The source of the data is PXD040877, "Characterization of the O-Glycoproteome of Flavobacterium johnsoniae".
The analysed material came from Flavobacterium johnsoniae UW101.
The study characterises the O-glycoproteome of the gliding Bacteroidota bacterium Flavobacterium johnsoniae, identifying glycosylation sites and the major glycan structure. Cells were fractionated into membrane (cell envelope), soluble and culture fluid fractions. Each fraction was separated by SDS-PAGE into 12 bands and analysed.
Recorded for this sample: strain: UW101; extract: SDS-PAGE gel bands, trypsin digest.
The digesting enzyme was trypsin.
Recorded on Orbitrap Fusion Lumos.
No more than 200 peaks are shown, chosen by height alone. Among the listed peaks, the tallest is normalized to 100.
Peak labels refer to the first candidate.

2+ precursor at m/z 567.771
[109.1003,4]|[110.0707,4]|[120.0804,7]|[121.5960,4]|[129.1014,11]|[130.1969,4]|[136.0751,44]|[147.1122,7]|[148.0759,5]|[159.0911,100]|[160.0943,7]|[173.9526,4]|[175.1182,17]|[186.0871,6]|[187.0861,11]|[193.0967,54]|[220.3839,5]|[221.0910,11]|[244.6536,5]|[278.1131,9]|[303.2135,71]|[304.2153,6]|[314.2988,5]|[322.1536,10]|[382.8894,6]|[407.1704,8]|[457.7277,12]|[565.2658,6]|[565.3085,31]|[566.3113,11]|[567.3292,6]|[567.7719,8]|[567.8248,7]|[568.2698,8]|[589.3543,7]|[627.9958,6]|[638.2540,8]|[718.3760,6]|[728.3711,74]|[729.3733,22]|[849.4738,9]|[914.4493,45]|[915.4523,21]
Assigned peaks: y1+ (175.12), y2+ (303.21), y4+ (565.31), y5+ (728.37), y6+ (914.45), y6++ (457.73), b2+ (221.09), b3+ (407.17), a2+ (193.10), p++ (567.77), imm(F) (120.08), imm(Y) (136.08), imm(W) (159.09), imm(W) M+1 (160.09), y2+ M+1 (304.22), y4+ M+1 (566.31), p++ M+1 (568.27), y5+ M+1 (729.37), y6+ M+1 (915.45)
Best hit: GYWYFDKR
Confidence: 0.99
Modified residues: none | Elemental formula: C56H71N13O13 | Monoisotopic mass: 1133.5294 Da | Bonds covered: 5 of 7 | Neutral mass: 1133.527 Da | Order not shown by the fragments: G1-Y2, F5-D6